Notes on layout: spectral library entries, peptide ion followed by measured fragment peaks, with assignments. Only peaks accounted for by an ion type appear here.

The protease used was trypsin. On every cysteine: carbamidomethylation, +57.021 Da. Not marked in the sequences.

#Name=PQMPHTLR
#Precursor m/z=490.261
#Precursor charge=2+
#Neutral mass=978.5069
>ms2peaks
104.053 <20> [immonium M] / 110.071 <16> [immonium H] / 175.119 <119> [y1] / 198.123 <176> [a2] / 226.118 <860> [b2] / 232.111 <28> [int(QM-28)]
235.119 <76> [int(PH)] / 239.113 <18> [int(HT)] / 260.106 <20> [int(QM)] / 263.658 <46> [y4^2] / 288.202 <31> [y2] / 312.184 <89> [y5^2]
336.166 <20> [int(PHT)] / 357.158 <115> [b3] / 389.250 <64> [y3] / 432.727 <34> [y7-18^2] / 433.221 <44> [y7-17^2] / 449.249 <17> [int(PHTL)]
509.282 <38> [y4-17] / 526.308 <77> [y4] / 605.351 <17> [y5-18] / 606.334 <55> [y5-17] / 623.361 <1000> [y5] / 736.390 <44> [y6-18]
737.380 <31> [y6-17] / 754.401 <595> [y6] / 864.446 <22> [y7-18] / 865.433 <64> [y7-17] / 882.459 <224> [y7]
Confidence: 0.99